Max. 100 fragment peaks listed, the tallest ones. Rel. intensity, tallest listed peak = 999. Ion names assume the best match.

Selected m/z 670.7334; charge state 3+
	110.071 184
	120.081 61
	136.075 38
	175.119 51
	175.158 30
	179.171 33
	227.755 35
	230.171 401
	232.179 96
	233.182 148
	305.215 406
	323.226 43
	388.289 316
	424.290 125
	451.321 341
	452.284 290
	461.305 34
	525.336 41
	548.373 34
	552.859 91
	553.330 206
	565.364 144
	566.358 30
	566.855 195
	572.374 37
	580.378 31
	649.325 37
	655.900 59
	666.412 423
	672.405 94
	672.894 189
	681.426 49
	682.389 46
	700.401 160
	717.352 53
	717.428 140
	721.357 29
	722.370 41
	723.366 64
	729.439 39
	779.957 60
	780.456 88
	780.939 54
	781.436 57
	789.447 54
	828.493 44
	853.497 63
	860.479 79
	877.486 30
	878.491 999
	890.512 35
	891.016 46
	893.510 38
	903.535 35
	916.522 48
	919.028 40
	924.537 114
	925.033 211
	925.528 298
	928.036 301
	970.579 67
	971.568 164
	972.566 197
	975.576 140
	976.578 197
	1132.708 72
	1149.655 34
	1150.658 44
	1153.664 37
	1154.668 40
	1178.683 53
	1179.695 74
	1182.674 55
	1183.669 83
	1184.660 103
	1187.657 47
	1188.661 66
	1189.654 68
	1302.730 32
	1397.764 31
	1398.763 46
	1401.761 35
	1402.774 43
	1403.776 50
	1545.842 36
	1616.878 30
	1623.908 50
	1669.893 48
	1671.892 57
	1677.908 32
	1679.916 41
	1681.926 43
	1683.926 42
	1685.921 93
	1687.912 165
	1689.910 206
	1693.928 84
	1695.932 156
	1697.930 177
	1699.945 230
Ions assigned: {"451.321": "y1 +K[TMTpro]", "565.364": "y2 +N", "666.412": "y3 +T", "781.436": "y4 +D", "878.491": "y5 +P", "655.900": "y6++ +K[TMTpro]", "729.439": "y7++ +F", "779.957": "y8++ +T", "452.284": "b1 +[TMTpro]-F", "553.330": "b2 +T", "700.401": "b3 +F", "1132.708": "b4 +K[TMTpro]", "566.855": "b4++", "672.894": "b6++ +PD", "860.479": "y5-H2O", "682.389": "b3-H2O", "424.290": "a1", "525.336": "a2", "672.405": "a3", "681.426": "internal TFK[TMTpro]", "120.081": "immonium F", "305.215": "intact tag", "780.456": "y8++ M+1"}
Candidate peptides:
1. [TMTpro]-FTFK[TMTpro]PDTNK[TMTpro] - very strong, 99%
Mods: a TMTpro tag on the N-terminus, a TMTpro tag on K4 and a TMTpro tag on K9 | Monoisotopic mass: 2009.1767 Da | Source protein: Pseudouridylate synthase PUS7L (PUS7L, Q9H0K6) | Protein's organism: Homo sapiens | Neutral mass: 2009.178 Da | Order taken from the database: none

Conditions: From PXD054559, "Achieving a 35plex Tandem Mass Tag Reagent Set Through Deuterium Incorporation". This one is from Homo sapiens. Sample details: material: cells. Enzymatic digestion was performed using trypsin. Precursors were fragmented using HCD.